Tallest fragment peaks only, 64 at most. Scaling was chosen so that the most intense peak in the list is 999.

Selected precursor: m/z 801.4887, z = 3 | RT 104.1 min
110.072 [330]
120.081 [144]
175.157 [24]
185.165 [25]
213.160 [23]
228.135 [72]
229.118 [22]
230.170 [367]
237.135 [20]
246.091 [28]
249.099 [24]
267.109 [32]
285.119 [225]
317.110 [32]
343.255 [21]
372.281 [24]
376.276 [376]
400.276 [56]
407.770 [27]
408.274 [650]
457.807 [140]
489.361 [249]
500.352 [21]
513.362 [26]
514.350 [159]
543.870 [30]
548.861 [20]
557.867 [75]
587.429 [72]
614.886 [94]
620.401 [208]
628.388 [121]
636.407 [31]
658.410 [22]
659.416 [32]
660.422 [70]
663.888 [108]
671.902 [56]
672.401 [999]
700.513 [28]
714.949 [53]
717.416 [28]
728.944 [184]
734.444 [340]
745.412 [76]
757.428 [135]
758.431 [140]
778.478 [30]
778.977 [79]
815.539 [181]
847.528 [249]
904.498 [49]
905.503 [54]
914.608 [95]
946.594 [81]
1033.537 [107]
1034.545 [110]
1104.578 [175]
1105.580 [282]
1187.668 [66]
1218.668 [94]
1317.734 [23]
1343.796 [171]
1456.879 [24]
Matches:
#1 (+229.16)-K(+229.16)LDVLSNDLVINMIK(+229.16) - 99%
Molecular formula: C100[13C]12H195N22[15N]3O29S; Precursor error: -6.0 ppm; Matched intensity: 65%; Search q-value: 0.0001; Protein: Fructose-1,6-bisphosphatase 1 (fbp1b, Q7T337); Organism: Danio rerio; Neutral mass: 2401.444 Da; Stretches of unproven order: none
Peak annotations: 376.276: y1 | 489.361: y2 | 620.401: y3 | 734.444: y4 | 847.528: y5 | 946.594: y6 | 587.429: b1 | 700.513: b2 | 815.539: b3 | 408.274: b3++ | 914.608: b4 | 457.807: b4++ | 514.350: b5++ | 557.867: b6++ | 614.886: b7++ | 1343.796: b8 | 672.401: b8++ | 1456.879: b9 | 728.944: b9++ | 778.478: b10++ | 717.416: y4-NH3 | 548.861: b6-H2O++ | 663.888: b8-NH3++ | 185.165: internal VL-CO | 213.160: internal VL | 228.135: internal IN | 229.118: internal LD | 246.091: internal NM | 317.110: internal SND | 230.170: cleaved tag
Likely also present: (+229.16)-IGIDEFEALVHE, charge 2, m/z 800.92; its peaks: 285.119: y2 | 400.276: b2 | 513.362: b3 | 628.388: b4 | 757.428: b5 | 904.498: b6 | 1033.537: b7 | 1104.578: b8

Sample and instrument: Sample source (organism): Danio rerio. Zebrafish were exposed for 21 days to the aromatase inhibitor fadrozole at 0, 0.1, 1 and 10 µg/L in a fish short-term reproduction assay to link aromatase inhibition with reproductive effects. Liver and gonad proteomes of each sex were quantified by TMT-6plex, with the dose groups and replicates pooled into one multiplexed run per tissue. Sample conditions: material: liver; time: 21 days exposure. Proteins were cut into peptides with trypsin. Run on Q Exactive.